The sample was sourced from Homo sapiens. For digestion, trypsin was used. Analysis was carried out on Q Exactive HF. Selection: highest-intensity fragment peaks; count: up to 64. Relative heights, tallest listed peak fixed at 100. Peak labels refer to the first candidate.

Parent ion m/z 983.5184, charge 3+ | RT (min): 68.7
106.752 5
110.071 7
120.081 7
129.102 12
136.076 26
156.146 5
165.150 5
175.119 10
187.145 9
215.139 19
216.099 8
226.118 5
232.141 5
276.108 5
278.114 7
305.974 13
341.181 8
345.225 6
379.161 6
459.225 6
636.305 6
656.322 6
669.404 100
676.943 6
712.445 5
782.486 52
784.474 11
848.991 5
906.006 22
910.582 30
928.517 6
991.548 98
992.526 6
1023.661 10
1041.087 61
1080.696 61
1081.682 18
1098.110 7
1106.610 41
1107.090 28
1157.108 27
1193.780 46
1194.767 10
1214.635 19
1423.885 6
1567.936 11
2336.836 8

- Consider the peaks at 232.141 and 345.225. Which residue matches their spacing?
  The spacing of 113.084 matches leucine or isoleucine (L/I), whose residue mass is 113.084.

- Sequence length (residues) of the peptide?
  Residues: 28.

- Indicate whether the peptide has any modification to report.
  No, none.

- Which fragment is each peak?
  175.119: y_1, 232.141: y_2, 345.225: y_3, 669.404: y_6, 782.486: y_7, 910.582: y_8, 1023.661: y_9, 1080.696: y_10, 1193.780: y_11, 1423.885: y_13, 712.445: y_13++, 1567.936: y_15, 784.474: y_15++, 848.991: y_16++, 906.006: y_17++, 991.548: y_19++, 1041.087: y_20++, 1106.610: y_21++, 1157.108: y_22++, 215.139: b_2, 636.305: b_6, 341.181: b_4-H2O, 187.145: a_2, 216.099: NT internal, 278.114: YN internal, 379.161: YNT internal, 136.076: immonium Y

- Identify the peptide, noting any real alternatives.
  LTGSYNTMVGNNEGSMVLGLKLPNLLGR 99%

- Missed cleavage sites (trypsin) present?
  It contains 1, located after K21.